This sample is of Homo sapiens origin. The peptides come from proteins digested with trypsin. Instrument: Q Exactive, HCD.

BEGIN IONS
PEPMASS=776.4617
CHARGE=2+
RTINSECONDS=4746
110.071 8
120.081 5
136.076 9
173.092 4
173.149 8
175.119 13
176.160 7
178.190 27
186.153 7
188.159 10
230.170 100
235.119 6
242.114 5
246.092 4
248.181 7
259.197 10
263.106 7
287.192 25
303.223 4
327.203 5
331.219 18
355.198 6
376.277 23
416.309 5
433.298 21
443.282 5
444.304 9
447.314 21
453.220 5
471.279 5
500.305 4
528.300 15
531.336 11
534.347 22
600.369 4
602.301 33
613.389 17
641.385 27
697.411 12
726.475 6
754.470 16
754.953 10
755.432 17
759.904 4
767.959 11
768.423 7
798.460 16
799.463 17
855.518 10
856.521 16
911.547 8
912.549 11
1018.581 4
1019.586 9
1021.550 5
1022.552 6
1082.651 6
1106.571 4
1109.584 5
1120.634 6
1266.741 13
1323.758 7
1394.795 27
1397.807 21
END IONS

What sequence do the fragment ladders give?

For precursor m/z 776.4617 and charge 2+: neutral mass 1550.909 Da.

y ladder as read from the C-terminus, with water plus a proton (19.018) as the base:
y1 376.277: +357.259 = K(+229.16)
y2 433.298: +57.021 = G
y3 534.347: +101.049 = T
y4 697.411: +163.064 = Y
y5 798.460: +101.049 = T
y6 911.547: +113.087 = L/I
Beyond the last y ion, up to the whole peptide (MH+): 640.37 = a stretch of undetermined residues

b series, reading in from the N-terminus, initial value a proton (1.007):
b1 287.192: +286.185 = G with the terminal +229.16
b3 471.279: +184.087 = possibly P + S (order not shown)
b4 528.300: +57.021 = G
b5 641.385: +113.085 = L/I
b6 754.470: +113.085 = L/I
b7 855.518: +101.048 = T
b8 1018.581: +163.063 = Y
Interval from the last b ion to the full peptide (MH+ less H2O): 515.32 = a stretch of undetermined residues

That gives [TMT6plex]-G[184.087]GLLTYTGK[TMT6plex]; these steps do not settle the rest. Each L may be isoleucine.

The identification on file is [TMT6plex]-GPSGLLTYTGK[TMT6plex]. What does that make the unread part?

- PS: calculated 184.085, observed 184.087
Its calculated mass is 1550.907 Da, and the precursor gives 1550.909.

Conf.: high, 99%
Ion assignments: 136.076 = immonium Y; 230.170 = whole tag; 242.114 = int PSG; 259.197 = a1+; 287.192 = b1+; 355.198 = int PSGL; 376.277 = y1+; 433.298 = y2+; 443.282 = a3+; 471.279 = b3+; 500.305 = a4+; 528.300 = b4+; 534.347 = y3+; 613.389 = a5+; 641.385 = b5+; 697.411 = y4+; 726.475 = a6+; 754.470 = b6+; 798.460 = y5+; 855.518 = b7+; 911.547 = y6+; 1018.581 = b8+